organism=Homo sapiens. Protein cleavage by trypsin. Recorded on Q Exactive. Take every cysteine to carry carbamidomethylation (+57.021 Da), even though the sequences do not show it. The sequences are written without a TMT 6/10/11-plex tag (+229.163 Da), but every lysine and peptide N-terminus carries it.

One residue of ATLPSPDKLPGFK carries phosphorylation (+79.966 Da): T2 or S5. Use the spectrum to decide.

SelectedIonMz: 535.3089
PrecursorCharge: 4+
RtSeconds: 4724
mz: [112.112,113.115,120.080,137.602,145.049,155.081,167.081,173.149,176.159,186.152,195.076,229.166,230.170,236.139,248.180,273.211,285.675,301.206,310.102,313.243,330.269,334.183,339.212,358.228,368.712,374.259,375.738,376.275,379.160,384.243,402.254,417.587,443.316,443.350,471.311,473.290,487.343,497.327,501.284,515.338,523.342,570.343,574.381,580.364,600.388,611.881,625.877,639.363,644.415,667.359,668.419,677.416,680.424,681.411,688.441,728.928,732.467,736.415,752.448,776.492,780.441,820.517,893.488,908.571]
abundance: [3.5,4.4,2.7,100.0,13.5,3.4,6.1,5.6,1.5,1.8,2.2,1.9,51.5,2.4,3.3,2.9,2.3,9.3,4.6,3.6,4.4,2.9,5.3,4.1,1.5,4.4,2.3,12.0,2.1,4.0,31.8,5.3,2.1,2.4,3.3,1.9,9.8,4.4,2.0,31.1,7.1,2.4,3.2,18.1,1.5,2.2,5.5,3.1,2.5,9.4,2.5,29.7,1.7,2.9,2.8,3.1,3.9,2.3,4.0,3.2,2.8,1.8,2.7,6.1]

The modification resides on S5; written in full, ATLPS(+79.97)PDKLPGFK. b_2 at 402.254 and b_3 at 515.338 will fit S5 but will not fit T2.

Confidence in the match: secure
Marked peaks: 120.080 Imm-F | 230.170 whole tag | 273.211 a_1 | 301.206 b_1 | 339.212 y_4^2+ | 374.259 a_2 | 376.275 y_1 | 384.243 b_2-18 | 402.254 b_2 | 487.343 a_3 | 497.327 b_3-18 | 515.338 b_3 | 523.342 y_2 | 570.343 int. PDK | 574.381 y_6^2+ | 580.364 y_3 | 625.877 b_8-98^2+ | 677.416 y_4 | 680.424 y_8^2+ | 681.411 b_5-98 | 893.488 b_7-98